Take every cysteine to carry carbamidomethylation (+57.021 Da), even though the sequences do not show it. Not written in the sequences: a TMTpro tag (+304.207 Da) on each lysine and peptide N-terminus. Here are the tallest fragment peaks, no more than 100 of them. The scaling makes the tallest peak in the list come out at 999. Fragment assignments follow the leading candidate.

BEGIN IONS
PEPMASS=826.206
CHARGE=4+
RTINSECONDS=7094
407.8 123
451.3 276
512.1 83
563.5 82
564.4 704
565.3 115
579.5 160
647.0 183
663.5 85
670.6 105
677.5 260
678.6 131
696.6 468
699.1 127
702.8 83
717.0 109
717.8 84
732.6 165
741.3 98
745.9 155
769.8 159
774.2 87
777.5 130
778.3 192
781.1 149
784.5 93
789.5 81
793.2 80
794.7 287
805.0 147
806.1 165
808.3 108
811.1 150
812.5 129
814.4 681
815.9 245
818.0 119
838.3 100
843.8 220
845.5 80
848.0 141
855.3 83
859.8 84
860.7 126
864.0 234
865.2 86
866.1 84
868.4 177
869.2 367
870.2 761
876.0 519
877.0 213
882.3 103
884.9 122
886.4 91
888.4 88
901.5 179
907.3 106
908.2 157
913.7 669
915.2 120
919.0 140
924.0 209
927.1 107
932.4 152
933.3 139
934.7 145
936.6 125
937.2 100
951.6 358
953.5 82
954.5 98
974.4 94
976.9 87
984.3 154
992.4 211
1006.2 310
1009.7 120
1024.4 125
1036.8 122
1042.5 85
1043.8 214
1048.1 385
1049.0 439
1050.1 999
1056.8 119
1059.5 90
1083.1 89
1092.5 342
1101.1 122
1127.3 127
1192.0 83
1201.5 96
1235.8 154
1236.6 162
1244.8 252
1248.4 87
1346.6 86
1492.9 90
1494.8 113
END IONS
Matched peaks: 451.3 -> y1, 564.4 -> y2, 677.5 -> y3, 814.4 -> y4, 901.5 -> y5, 696.6 -> b8++, 1006.2 -> b13++, 1056.8 -> b14++, 1092.5 -> b15++, 1244.8 -> b18++, 876.0 -> b19+++, 913.7 -> b20+++, 565.3 -> y2 13C, 678.6 -> y3 13C
Proposed sequence: AKGPSENVSQEQFTASMSHLLK (confidence 0.99)
Calculated mass: 3300.7958 Da; Matched intensity: 27%; Bond coverage: 9 of 21; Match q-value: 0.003; Taxon: Homo sapiens; Measured neutral mass: 3300.795 Da

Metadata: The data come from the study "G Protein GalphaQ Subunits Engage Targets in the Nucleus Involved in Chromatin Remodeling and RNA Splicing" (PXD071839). The analysed material came from Homo sapiens. Biotin labeling (500 µM, 1 h), streptavidin pulldown, on-bead trypsin digestion, TMT10plex labeling, high-pH reversed-phase fractionation into 8 fractions; nano-LC C18 on Orbitrap Fusion with multinotch SPS-MS3; Proteome Discoverer 2.4. Recorded for this sample: strain: HEK293A; material: cells; extract: streptavidin pulldown of biotinylated proteins; multiplexed conditions: Galphaq(Q209L)-TurboID, Galphaq(wild type)-TurboID, TurboID-CaaX control. Digestion was done with trypsin. Mass spectrometer Orbitrap Fusion, fragmentation CID. MS2 resolution: low (0.5 m/z tolerance).